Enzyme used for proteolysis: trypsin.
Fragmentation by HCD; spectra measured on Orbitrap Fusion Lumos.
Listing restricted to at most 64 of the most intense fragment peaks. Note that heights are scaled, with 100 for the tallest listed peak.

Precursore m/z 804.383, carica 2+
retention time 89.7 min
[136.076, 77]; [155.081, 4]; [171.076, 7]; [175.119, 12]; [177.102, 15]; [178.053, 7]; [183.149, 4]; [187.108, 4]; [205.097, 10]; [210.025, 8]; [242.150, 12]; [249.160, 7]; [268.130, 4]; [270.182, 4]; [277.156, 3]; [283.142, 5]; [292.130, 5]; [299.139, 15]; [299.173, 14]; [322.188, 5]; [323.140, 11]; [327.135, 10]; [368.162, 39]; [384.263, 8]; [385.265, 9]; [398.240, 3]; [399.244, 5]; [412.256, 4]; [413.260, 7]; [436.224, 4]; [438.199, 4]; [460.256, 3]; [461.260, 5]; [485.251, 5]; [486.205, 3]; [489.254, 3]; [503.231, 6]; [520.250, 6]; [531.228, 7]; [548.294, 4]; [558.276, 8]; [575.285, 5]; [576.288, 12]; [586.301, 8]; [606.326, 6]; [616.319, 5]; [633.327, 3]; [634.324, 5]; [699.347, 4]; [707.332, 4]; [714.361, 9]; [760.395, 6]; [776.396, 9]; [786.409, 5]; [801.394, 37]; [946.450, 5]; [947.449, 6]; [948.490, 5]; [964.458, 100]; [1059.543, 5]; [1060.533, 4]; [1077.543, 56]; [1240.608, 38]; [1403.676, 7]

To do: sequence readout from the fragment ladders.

For the precursor at m/z 804.383 in charge state 2+, the neutral mass is 1606.751 Da.

Here is the y series, read from the C-terminus and starting from water plus a proton (19.018):
y1 175.119: +156.101 = R
y2 322.188: +147.069 = F
y3 485.251: +163.063 = Y
y4 586.301: +101.050 = T
y5 714.361: +128.060 = Q
y6 801.394: +87.033 = S
y7 964.458: +163.064 = Y
y8 1077.543: +113.085 = L/I
y9 1240.608: +163.065 = Y
y10 1403.676: +163.068 = Y
Last y -> MH+ (whole peptide): 204.08 = possibly F + G (order not shown)

We read the b series from the N-terminus, starting from a proton (1.007):
b2 205.097: +204.090 = possibly F + G (order not shown)
b3 368.162: +163.065 = Y
b4 531.228: +163.066 = Y

What the steps support is [gap 204.090]YYLYSQTYFR; they leave the rest open. Read L as L or I.

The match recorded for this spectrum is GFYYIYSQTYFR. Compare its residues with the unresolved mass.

GF accounts for the 204.090 gap (calc. 204.090).
Calculated mass 1606.746 Da; observed 1606.751 Da.

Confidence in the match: 0.99
Annotation: 964.458 y7+, 136.076 Imm-Y, 1077.543 y8+, 368.162 b3+, 1240.608 y9+, 801.394 y6+, 299.139 int YY-CO, 177.102 a2+, 175.119 y1+, 205.097 b2+, 327.135 int YY, 714.361 y5+, 586.301 y4+, 249.160 int YI-CO, 1403.676 y10+, 531.228 b4+, 503.231 a4+, 947.449 y7-H2O+ M+1, 485.251 y3+, 322.188 y2+, 946.450 y7-H2O+, 1059.543 y8-H2O+, 277.156 int YI